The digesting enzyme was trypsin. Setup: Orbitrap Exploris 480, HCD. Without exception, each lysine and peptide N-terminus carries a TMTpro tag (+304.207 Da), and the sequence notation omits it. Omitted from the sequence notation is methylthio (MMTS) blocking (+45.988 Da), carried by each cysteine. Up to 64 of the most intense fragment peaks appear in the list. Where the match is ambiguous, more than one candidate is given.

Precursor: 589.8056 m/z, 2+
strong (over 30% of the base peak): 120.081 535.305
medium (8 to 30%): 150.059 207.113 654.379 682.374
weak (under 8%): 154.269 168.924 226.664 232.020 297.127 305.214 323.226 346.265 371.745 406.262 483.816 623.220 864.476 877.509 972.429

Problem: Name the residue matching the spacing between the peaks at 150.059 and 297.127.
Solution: Between the peaks lies a gap of 147.068, matching phenylalanine (F), for which the residue mass is 147.068.

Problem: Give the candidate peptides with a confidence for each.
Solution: TEFLSFM
Chance of being right: 98%

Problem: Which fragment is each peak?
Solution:
150.059 → y(1)
297.127 → y(2)
406.262 → b(1)
535.305 → b(2)
682.374 → b(3)
864.476 → b(5)-H2O
654.379 → a(3)
120.081 → immonium F
305.214 → whole tag

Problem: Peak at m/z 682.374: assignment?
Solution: The peak at m/z 682.374 is assigned to b(3), which represents the first 3 residues (TEF), charge 1+.